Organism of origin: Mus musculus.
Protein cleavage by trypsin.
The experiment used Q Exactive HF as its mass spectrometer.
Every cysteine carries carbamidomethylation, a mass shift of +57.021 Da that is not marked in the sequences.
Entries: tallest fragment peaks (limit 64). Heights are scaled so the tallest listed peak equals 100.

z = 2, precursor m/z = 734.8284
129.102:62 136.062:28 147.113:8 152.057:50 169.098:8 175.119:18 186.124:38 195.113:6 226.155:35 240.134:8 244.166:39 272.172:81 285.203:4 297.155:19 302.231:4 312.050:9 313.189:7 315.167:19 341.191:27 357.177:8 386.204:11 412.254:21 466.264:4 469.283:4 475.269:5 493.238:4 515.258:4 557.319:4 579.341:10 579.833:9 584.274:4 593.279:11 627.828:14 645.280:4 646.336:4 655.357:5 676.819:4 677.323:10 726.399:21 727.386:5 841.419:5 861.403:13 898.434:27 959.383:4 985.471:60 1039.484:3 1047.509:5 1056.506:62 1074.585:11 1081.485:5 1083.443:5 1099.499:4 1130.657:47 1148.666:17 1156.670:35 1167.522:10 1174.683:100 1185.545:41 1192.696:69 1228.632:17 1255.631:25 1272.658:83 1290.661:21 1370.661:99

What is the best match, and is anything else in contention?
GKEASGDAGEKS(ph)PR [very high, 99%]

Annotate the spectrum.
- 169.098: b2-NH3
- 175.119: y1
- 186.124: b2
- 272.172: y2
- 297.155: b3-H2O
- 315.167: b3
- 341.191: y3-H3PO4
- 386.204: b4
- 493.238: y10-H3PO4 2+
- 593.279: y12-H3PO4 2+
- 645.280: b7
- 655.357: y6-H3PO4
- 841.419: y8-H3PO4
- 898.434: y9-H3PO4
- 985.471: y10-H3PO4
- 1056.506: y11-H3PO4
- 1083.443: y10
- 1099.499: b12-H3PO4
- 1185.545: y12-H3PO4

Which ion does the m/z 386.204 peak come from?
The m/z 386.204 peak is b4, meaning the first 4 residues (GKEA), charge 1+.

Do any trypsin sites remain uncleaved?
2, C-terminal to K2 and K11.